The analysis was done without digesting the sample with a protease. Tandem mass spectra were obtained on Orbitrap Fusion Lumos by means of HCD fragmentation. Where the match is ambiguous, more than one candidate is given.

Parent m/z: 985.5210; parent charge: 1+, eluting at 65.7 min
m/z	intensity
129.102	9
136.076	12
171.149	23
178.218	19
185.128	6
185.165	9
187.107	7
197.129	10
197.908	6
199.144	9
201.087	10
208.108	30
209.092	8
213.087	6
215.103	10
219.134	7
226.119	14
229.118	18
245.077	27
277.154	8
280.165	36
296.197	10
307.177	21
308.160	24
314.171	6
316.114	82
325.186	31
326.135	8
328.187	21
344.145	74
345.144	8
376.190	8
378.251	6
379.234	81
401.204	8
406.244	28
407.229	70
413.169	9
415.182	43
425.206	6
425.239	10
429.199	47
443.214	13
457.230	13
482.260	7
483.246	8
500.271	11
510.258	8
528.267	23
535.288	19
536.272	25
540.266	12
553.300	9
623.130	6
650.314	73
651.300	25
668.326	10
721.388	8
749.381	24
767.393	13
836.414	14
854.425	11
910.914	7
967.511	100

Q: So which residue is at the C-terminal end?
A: It is leucine or isoleucine (L/I).

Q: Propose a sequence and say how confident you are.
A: QPVVEDVSL
P(correct): 99%

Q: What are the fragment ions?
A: 219.134 (y2 +SL); 226.119 (b2 +QP); 325.186 (b3 +V); 553.300 (b5 +VE); 668.326 (b6 +D); 767.393 (b7 +V); 854.425 (b8 +S); 406.244 (b4-H2O); 407.229 (b4-NH3); 535.288 (b5-H2O); 536.272 (b5-NH3); 650.314 (b6-H2O); 651.300 (b6-NH3); 749.381 (b7-H2O); 836.414 (b8-H2O); 967.511 (parent-H2O); 296.197 (internal-PVV); 326.135 (internal-VED-H2O); 328.187 (internal-VVE); 344.145 (internal-VED); 425.239 (internal-PVVE); 443.214 (internal-VVED); 540.266 (internal-PVVED)

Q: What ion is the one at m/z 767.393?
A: The ion at m/z 767.393 is b7, corresponding to the first 7 residues (QPVVEDV), charge 1+.

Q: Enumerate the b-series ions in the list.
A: b2, b3, b5, b6, b7 and b8.